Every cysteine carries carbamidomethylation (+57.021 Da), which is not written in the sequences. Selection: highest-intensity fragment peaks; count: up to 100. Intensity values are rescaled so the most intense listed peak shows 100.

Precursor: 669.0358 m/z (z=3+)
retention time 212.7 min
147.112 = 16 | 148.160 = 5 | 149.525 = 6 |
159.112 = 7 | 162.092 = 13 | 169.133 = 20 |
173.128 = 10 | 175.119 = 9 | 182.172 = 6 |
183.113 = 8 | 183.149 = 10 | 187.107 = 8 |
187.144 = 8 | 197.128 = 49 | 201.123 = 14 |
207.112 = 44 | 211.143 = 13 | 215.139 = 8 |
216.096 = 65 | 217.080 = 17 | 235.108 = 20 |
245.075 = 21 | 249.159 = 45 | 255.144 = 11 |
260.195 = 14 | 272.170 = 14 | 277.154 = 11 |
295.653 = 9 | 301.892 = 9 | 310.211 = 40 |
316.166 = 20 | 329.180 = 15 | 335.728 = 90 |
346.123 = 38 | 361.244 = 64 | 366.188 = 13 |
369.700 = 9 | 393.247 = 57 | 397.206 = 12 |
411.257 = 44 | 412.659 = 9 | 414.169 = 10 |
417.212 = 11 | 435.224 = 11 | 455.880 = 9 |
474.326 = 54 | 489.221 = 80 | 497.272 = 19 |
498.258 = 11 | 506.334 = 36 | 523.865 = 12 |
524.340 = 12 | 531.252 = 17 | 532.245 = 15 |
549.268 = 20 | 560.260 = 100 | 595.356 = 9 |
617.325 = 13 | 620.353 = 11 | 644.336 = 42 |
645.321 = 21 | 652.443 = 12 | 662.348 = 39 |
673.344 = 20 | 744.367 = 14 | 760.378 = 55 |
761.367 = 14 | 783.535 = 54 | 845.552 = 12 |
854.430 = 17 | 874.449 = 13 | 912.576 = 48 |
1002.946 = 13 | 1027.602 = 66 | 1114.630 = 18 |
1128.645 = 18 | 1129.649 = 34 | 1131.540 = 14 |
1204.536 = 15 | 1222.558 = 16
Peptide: FSVTNLSQTDEIPVLTLK (confidence 99%)
Modifications: none | Monoisotopic mass: 2004.0779 Da | Bond coverage: 13 of 17 | Species: Homo sapiens | Observed mass: 2004.086 Da | Order not shown by the fragments: F1-S2, V3-T4, S7-Q8, P13-V14
Fragment ions:
- 147.112: y1
- 207.112: a2
- 235.108: b2
- 260.195: y2
- 310.211: IPV internal
- 316.166: b3-H2O
- 329.180: TNL internal
- 335.728: y6++
- 346.123: TDE internal
- 361.244: y3
- 411.257: PVLT internal
- 417.212: b4-H2O
- 435.224: b4
- 474.326: y4
- 524.340: PVLTL internal
- 531.252: b5-H2O
- 532.245: b5-NH3
- 549.268: b5
- 644.336: b6-H2O
- 645.321: b6-NH3
- 652.443: y6-H2O
- 662.348: b6
- 783.535: y7
- 912.576: y8
- 1027.602: y9
- 1128.645: y10
- 1204.536: b11-H2O
- 1222.558: b11

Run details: Organism of origin: Homo sapiens. The sample: strain: K562; treatment: none (nuclear proteome); extract: nuclear extract, FASP digest; method: label-free, SAX fractionation; fraction: SAX pH 6. Fragmentation: HCD.